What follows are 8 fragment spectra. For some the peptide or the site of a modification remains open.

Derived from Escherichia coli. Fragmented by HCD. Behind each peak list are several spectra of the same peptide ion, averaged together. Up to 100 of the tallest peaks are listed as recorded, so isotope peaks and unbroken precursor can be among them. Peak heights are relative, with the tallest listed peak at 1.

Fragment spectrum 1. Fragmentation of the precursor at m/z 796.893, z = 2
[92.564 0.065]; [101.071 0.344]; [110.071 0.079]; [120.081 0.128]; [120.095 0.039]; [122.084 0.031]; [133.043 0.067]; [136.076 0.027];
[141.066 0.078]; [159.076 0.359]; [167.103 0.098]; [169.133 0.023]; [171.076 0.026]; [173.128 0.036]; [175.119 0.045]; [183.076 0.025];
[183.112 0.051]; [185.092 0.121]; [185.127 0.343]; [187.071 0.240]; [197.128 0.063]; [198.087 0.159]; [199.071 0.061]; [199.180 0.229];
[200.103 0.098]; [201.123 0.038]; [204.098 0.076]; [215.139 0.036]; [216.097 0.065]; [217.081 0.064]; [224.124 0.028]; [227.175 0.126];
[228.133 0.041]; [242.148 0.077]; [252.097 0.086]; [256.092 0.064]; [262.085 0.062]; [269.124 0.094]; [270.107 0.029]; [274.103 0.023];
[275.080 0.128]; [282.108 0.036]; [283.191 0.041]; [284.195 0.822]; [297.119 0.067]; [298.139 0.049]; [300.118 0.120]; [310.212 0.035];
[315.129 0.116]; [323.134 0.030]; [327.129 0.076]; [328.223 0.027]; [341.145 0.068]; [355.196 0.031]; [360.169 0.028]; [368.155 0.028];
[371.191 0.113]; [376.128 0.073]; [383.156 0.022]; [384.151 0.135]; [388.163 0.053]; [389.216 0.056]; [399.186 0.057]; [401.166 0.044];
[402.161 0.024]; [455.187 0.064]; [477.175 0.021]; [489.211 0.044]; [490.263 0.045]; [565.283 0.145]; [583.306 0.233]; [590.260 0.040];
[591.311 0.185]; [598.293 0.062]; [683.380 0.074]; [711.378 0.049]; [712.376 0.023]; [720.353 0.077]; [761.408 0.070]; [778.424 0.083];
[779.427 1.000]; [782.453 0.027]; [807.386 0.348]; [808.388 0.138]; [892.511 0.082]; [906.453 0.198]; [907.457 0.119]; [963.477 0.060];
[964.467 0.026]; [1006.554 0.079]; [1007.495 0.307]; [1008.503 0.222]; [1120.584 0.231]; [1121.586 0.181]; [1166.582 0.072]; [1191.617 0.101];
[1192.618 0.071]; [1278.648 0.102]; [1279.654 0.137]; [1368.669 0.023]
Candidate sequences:
  DAQSALTVSETTFGR[Label:13C(6)15N(4)]	firm
Fragment assignments: 101.071 immonium Q | 120.081 immonium F | 159.076 a2 | 185.127 y1 | 187.071 b2 | 242.148 y2 | 297.119 b3-H2O | 315.129 b3 | 384.151 b4-H2O | 389.216 y3 | 402.161 b4 | 455.187 b5-H2O | 490.263 y4 | 591.311 y5 | 720.353 y6 | 807.386 y7 | 808.388 y7 M+1 | 906.453 y8 | 907.457 y8 M+1 | 1007.495 y9 | 1008.503 y9 M+1 | 1120.584 y10 | 1121.586 y10 M+1 | 1191.617 y11 | 1192.618 y11 M+1 | 1278.648 y12 | 1279.654 y12 M+1

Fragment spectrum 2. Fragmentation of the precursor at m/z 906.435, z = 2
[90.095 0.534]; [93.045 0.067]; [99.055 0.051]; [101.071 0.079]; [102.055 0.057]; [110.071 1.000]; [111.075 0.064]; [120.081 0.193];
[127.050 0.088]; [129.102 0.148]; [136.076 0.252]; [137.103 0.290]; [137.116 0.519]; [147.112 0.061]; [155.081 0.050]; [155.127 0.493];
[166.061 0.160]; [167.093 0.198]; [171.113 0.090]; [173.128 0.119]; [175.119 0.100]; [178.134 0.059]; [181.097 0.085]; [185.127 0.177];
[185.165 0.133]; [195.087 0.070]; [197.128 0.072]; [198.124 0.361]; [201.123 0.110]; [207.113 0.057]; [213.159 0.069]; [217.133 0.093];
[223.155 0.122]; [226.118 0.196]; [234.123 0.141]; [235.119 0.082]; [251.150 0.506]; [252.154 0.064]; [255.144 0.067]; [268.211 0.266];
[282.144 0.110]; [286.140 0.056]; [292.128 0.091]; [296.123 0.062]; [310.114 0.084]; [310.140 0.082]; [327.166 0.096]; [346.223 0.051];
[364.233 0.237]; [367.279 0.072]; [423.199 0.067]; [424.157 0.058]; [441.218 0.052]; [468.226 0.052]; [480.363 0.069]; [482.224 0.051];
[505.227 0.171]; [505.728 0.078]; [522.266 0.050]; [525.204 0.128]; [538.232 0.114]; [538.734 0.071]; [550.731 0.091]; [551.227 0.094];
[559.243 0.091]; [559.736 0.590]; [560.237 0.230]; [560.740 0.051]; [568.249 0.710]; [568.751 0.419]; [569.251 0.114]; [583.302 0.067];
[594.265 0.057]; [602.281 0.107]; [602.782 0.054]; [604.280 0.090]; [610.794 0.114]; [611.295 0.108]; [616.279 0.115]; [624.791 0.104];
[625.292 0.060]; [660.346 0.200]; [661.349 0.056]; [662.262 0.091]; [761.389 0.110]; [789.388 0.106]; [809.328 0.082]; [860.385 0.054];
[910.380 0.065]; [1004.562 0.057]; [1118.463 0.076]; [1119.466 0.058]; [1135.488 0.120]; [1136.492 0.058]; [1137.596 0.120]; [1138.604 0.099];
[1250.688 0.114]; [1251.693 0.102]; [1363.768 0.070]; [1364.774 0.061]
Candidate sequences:
  [Succinyl]-MVTFHTNHGDIVIK[Succinyl]	tentative
Fragment assignments: 110.071 immonium H | 111.075 immonium H M+1 | 120.081 immonium F

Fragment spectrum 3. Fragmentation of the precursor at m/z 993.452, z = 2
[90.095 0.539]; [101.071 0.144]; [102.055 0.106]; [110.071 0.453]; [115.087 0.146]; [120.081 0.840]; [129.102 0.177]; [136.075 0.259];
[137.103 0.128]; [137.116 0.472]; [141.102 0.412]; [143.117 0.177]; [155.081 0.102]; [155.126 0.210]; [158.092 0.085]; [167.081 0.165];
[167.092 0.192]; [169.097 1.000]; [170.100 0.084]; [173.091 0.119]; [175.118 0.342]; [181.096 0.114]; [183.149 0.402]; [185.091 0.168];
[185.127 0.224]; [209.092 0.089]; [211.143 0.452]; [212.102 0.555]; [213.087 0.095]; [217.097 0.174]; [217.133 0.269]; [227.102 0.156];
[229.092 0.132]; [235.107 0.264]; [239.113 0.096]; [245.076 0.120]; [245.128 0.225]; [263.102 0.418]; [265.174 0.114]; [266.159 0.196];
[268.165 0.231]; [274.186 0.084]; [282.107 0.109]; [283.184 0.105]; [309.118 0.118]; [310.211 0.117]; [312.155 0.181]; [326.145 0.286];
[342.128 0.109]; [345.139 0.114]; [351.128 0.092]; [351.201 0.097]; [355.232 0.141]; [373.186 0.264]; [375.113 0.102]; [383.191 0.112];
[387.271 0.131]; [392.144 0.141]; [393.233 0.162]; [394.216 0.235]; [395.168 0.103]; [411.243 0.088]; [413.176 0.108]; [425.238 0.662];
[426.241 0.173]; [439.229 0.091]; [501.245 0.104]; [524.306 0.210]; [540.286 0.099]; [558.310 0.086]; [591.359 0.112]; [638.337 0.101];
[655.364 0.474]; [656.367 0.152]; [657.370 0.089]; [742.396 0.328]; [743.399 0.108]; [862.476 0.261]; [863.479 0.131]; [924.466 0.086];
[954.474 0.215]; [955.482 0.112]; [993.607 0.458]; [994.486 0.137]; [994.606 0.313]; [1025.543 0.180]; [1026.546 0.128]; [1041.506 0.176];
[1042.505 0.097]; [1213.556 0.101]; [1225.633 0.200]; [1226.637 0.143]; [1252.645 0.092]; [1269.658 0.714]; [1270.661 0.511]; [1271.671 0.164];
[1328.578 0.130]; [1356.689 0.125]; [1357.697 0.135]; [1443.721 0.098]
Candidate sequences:
  FDEPAVNGDSPDSPFQQK[Label:13C(6)15N(2)]	firm
Fragment assignments: 101.071 immonium Q | 102.055 immonium E | 120.081 immonium F | 137.116 y1-H2O | 155.126 y1 | 235.107 a2 | 263.102 b2 | 265.174 y2-H2O | 266.159 y2-NH3 | 268.165 internal PAV | 283.184 y2 | 342.128 internal DEP | 373.186 internal PFQ | 392.144 b3 | 393.233 y3-H2O | 394.216 y3-NH3 | 411.243 y3 | 439.229 internal PAVNG | 501.245 internal PFQQ | 558.310 y4 | 638.337 y5-NH3 | 655.364 y5 | 656.367 y5 M+1 | 657.370 y5 M+2 | 742.396 y6 | 743.399 y6 M+1 | 954.474 y8 | 955.482 y8 M+1 | 1041.506 y9 | 1042.505 y9 M+1 | 1213.556 y11

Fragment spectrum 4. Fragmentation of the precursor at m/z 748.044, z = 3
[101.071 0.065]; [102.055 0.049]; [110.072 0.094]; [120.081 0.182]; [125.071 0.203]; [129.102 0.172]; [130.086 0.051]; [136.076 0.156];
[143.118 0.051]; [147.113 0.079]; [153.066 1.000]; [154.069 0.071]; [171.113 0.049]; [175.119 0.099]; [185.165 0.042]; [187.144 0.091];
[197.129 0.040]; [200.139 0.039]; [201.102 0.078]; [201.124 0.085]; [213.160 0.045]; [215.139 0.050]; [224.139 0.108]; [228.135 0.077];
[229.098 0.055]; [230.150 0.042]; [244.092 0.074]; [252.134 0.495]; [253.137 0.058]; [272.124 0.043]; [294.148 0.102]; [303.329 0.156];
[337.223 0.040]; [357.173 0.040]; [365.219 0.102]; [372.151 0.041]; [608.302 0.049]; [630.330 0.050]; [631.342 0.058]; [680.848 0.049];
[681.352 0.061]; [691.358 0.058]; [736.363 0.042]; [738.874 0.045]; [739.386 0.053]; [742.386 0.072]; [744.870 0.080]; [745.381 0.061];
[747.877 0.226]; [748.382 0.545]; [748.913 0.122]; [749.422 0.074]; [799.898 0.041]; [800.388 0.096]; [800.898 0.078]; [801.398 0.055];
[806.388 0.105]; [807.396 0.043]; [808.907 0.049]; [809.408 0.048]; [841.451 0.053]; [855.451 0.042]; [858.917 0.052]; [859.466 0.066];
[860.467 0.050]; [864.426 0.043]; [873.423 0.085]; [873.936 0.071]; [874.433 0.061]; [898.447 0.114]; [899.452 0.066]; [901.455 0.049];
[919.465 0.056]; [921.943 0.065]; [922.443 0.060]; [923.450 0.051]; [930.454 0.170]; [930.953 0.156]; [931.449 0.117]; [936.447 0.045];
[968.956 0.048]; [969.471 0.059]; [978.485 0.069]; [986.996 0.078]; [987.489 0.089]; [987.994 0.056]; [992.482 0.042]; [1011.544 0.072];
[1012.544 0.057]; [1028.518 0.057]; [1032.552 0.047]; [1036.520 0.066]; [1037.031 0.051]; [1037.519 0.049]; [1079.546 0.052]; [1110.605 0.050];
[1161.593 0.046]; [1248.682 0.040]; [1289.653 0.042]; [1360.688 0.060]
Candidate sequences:
  [Acetyl]-AGVLNEQQAQELIDHFIM[Oxidation]K	firm
Fragment assignments: 101.071 immonium Q | 102.055 immonium E | 110.072 immonium H | 120.081 immonium F | 129.102 y1-H2O | 130.086 y1-NH3 | 147.113 y1 | 153.066 b2-H2O | 154.069 b2-H2O M+1 | 185.165 internal VL-CO | 200.139 internal LN-CO | 213.160 internal VL | 228.135 internal LN | 230.150 y2-CH4SO | 244.092 internal NE | 252.134 b3-H2O | 253.137 b3-H2O M+1 | 294.148 y2 | 357.173 internal LNE | 365.219 b4-H2O | 372.151 internal NEQ | 608.302 b6-H2O | 680.848 y11^2+ | 681.352 y11^2+ M+1 | 691.358 y5 | 736.363 b7-H2O | 742.386 y6-CH4SO | 744.870 y12^2+ | 745.381 y12^2+ M+1 | 799.898 y13-H2O^2+ | 800.388 y13-NH3^2+ | 800.898 y13-NH3^2+ M+1 | 801.398 y13-NH3^2+ M+2 | 806.388 y6 | 807.396 y6 M+1 | 808.907 y13^2+ | 809.408 y13^2+ M+1 | 864.426 b8-H2O | 873.423 y14^2+ | 873.936 y14^2+ M+1 | 874.433 y14^2+ M+2 | 898.447 y15-CH4SO^2+ | 901.455 y7-H2O | 919.465 y7 | 921.943 y15-NH3^2+ | 922.443 y15-NH3^2+ M+1 | 930.454 y15^2+ | 930.953 y15^2+ M+1 | 931.449 y15^2+ M+2 | 936.447 b9-NH3 | 978.485 y16-NH3^2+ | 986.996 y16^2+ | 987.489 y16^2+ M+1 | 987.994 y16^2+ M+2 | 1032.552 y8 | 1036.520 y17^2+ | 1037.031 y17^2+ M+1 | 1037.519 y17^2+ M+2 | 1161.593 y9 | 1289.653 y10 | 1360.688 y11

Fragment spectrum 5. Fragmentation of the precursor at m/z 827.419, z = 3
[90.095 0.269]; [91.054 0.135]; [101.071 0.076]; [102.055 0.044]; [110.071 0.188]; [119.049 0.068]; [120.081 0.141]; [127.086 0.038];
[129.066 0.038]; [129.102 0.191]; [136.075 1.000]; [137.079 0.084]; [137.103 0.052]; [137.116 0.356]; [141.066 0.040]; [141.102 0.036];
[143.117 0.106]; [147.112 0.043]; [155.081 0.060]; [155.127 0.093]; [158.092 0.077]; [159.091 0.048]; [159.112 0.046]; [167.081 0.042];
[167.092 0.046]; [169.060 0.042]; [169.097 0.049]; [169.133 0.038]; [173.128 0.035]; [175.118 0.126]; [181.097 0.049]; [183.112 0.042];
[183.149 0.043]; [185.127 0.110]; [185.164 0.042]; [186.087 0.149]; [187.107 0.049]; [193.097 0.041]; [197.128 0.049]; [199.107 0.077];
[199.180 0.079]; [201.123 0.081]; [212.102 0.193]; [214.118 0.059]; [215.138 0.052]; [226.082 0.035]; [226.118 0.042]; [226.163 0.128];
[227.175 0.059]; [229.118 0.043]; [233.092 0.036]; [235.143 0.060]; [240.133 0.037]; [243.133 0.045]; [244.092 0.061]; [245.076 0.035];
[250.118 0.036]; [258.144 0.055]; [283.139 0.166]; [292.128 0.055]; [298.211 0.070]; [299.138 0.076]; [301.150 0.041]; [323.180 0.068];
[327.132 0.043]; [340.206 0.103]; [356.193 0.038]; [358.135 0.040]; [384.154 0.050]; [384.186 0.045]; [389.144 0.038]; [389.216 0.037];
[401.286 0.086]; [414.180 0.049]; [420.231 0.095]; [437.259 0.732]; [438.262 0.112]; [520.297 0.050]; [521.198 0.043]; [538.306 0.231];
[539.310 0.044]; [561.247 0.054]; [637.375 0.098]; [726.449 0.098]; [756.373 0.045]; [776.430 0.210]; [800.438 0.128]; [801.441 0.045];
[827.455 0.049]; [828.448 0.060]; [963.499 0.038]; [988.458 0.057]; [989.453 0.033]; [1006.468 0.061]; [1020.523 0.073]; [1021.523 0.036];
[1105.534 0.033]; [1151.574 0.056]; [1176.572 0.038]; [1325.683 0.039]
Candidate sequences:
  VK[Label:13C(6)15N(2)]DQNYYSVAVNAGYYVTPNAK[Label:13C(6)15N(2)]	firm
Fragment assignments: 101.071 immonium Q | 136.075 immonium Y | 137.079 immonium Y M+1 | 137.116 y1-H2O | 155.127 y1 | 226.163 y2 | 240.133 internal SVA-H2O | 258.144 internal SVA | 283.139 internal PNA | 292.128 internal AGY | 323.180 y3-NH3 | 340.206 y3 | 356.193 internal AVNA | 358.135 internal DQN | 384.154 internal GYY | 384.186 internal TPNA | 420.231 y4-NH3 | 437.259 y4 | 438.262 y4 M+1 | 520.297 y5-H2O | 521.198 internal DQNY | 538.306 y5 | 539.310 y5 M+1 | 637.375 y6 | 756.373 b6 | 800.438 y7 | 801.441 y7 M+1 | 963.499 y8 | 988.458 b8-H2O | 989.453 b8-H2O M+1 | 1006.468 b8 | 1020.523 y9 | 1021.523 y9 M+1 | 1105.534 b9 | 1176.572 b10

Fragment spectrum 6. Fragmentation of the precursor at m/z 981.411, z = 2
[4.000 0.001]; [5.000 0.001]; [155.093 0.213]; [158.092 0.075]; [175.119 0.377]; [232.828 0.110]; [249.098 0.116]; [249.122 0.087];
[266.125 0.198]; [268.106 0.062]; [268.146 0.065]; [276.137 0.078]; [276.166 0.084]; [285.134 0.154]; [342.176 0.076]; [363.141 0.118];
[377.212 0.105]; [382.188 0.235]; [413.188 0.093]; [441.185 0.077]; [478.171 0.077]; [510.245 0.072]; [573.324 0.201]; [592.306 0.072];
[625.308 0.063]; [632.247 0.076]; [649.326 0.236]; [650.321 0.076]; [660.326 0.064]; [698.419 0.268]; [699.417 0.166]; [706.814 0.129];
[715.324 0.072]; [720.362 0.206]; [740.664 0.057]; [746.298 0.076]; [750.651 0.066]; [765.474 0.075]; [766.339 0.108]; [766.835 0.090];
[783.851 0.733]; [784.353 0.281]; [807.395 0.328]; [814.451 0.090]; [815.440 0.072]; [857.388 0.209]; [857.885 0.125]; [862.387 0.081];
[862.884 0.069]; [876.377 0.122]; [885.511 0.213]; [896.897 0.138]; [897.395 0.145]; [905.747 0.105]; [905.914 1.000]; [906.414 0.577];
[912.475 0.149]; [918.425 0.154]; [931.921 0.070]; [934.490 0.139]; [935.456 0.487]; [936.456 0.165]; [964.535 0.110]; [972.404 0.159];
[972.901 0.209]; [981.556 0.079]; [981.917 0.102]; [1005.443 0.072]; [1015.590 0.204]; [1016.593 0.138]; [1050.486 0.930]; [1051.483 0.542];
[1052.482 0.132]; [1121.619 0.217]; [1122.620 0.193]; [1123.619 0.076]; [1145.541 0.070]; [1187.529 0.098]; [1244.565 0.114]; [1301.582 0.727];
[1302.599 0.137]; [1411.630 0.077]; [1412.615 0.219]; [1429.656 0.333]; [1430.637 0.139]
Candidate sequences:
  CPF[Trioxidation]HQGGHDQSAGGGTTTR	firm
Fragment assignments: 158.092 y1-NH3 | 175.119 y1 | 266.125 internal HQ | 276.166 y2 | 377.212 y3 | 592.306 y6 | 649.326 y7 | 650.321 y7 M+1 | 706.814 y15-NH3^2+ | 715.324 y15^2+ | 720.362 y8 | 783.851 y16^2+ | 784.353 y16^2+ M+1 | 807.395 y9 | 918.425 y10-NH3 | 935.456 y10 | 936.456 y10 M+1 | 972.404 parent-H2O^2+ | 972.901 parent-NH3^2+ | 1050.486 y11 | 1051.483 y11 M+1 | 1052.482 y11 M+2 | 1187.529 y12 | 1244.565 y13 | 1301.582 y14 | 1302.599 y14 M+1 | 1411.630 y15-H2O | 1412.615 y15-NH3 | 1429.656 y15 | 1430.637 y15 M+1

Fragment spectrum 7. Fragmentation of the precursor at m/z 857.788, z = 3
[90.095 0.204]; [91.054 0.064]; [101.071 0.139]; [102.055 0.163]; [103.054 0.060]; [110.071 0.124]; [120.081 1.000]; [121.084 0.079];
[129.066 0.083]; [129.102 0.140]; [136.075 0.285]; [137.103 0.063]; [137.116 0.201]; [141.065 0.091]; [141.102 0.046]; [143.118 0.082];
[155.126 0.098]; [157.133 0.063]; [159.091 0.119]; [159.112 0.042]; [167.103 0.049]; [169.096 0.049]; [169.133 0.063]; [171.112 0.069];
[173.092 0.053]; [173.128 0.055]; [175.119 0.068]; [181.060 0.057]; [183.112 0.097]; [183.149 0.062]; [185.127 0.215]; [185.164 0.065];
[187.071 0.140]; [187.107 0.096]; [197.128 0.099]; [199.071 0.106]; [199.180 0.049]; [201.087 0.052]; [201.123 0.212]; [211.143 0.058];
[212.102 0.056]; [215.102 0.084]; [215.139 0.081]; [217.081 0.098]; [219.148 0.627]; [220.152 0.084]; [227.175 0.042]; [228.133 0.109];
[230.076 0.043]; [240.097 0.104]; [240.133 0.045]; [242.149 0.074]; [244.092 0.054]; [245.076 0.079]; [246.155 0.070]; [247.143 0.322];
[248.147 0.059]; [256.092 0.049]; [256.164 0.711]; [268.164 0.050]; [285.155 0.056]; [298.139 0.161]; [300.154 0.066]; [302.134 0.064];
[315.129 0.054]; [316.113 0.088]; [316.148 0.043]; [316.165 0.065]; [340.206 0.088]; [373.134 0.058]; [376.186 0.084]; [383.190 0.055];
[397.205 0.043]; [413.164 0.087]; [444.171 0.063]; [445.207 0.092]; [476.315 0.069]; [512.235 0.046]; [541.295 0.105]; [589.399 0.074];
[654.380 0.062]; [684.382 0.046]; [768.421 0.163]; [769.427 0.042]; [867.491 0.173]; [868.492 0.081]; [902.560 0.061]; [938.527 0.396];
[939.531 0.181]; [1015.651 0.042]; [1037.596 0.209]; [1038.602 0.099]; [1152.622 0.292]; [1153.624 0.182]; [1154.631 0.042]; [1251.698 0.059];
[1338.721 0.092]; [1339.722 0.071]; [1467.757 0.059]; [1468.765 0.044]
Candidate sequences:
  ADEQILDIGDASAQELAEILK[Label:13C(6)15N(2)]NAK[Label:13C(6)15N(2)]	good
Fragment assignments: 101.071 immonium Q | 102.055 immonium E | 137.116 y1-H2O | 155.126 y1 | 187.071 b2 | 316.113 b3 | 340.206 y3 | 444.171 b4 | 476.315 y4 | 589.399 y5 | 902.560 y8 | 1015.651 y9

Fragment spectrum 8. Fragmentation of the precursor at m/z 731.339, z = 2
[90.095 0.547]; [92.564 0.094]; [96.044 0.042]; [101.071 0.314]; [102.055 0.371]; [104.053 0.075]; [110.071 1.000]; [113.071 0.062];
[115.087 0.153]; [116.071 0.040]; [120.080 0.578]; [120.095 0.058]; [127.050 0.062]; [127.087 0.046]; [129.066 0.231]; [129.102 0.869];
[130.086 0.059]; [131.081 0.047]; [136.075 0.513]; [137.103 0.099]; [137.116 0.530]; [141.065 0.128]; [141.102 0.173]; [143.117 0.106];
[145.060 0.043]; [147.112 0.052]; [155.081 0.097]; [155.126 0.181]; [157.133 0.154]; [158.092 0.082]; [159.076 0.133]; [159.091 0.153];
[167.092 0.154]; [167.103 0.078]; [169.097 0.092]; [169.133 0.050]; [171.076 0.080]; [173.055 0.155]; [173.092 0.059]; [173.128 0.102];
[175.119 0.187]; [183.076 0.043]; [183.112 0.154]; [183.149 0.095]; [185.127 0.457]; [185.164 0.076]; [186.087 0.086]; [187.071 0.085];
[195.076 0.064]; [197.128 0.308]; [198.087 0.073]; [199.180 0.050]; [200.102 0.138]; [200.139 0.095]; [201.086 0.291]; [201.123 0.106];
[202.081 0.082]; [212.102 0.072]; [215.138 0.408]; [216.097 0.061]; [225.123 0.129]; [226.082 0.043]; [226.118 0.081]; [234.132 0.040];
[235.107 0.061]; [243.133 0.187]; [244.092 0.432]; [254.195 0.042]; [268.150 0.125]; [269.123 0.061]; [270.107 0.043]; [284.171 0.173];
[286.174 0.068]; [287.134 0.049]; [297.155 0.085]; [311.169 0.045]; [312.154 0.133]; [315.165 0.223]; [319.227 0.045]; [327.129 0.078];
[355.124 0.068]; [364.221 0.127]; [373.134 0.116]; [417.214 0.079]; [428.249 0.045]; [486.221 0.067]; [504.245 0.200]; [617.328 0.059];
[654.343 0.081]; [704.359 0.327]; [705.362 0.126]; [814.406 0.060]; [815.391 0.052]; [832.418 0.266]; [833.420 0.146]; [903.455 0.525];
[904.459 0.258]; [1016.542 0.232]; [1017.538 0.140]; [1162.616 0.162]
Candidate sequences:
  GDAELAQSIC[Carbamidomethyl]MTR[Label:13C(6)15N(4)]	good
Fragment assignments: 101.071 immonium Q | 102.055 immonium E | 104.053 immonium M | 145.060 a2 | 173.055 b2 | 185.127 y1 | 216.097 a3 | 226.082 b3-H2O | 244.092 b3 | 286.174 y2 | 355.124 b4-H2O | 373.134 b4 | 417.214 y3 | 486.221 b5